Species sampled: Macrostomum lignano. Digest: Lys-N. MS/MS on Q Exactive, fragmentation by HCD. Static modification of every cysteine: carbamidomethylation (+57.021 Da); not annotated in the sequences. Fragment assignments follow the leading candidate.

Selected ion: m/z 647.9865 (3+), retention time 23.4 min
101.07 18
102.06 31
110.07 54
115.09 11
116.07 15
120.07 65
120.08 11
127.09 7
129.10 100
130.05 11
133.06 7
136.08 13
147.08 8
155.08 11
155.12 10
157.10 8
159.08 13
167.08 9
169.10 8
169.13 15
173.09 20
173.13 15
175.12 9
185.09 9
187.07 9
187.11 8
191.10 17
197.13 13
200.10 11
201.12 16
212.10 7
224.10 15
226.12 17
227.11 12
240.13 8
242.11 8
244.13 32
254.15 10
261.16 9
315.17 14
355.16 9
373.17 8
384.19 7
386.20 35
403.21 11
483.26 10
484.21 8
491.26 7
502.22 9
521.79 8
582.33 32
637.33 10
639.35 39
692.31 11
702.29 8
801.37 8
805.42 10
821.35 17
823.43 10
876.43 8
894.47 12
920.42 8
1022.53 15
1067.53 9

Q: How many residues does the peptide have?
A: It has 19 residues.

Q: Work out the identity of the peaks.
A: y1 +T (120.07) | y2 +A (191.10) | y6 (692.31) | y7 +E (821.35) | y8 +V (920.42) | b2 +KD (244.13) | b3 +A (315.17) | b4 +A (386.20) | b5 +P (483.26) | b6 +V (582.33) | b7 +G (639.35) | b9 +PS (823.43) | b10 +A (894.47) | b11 +Q (1022.53) | b17++ (876.43) | y1-H2O (102.06) | y2-H2O (173.09) | b2-H2O (226.12) | b4-NH3++ (185.09) | b9-H2O (805.42) | b9-H2O++ (403.21) | int(GP-CO) (127.09) | int(VG-CO) (129.10) | int(GP) (155.08) | int(VG) (157.10) | int(SA) (159.08) | int(AP) (169.10) | int(PV-CO) (169.13) | int(DA) (187.07) | int(PV) (197.13) | int(AQ) (200.10) | int(GPS-H2O) (224.10) | int(AAP) (240.13) | int(GPS) (242.11) | int(PVG) (254.15) | int(DAAP) (355.16) | int(EDK) (373.17) | int(PSAQ) (384.19) | int(EDKE) (502.22) | imm(Q) (101.07)

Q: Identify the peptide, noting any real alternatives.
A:
#1 KDAAPVGPSAQVEDKEEAT [99%]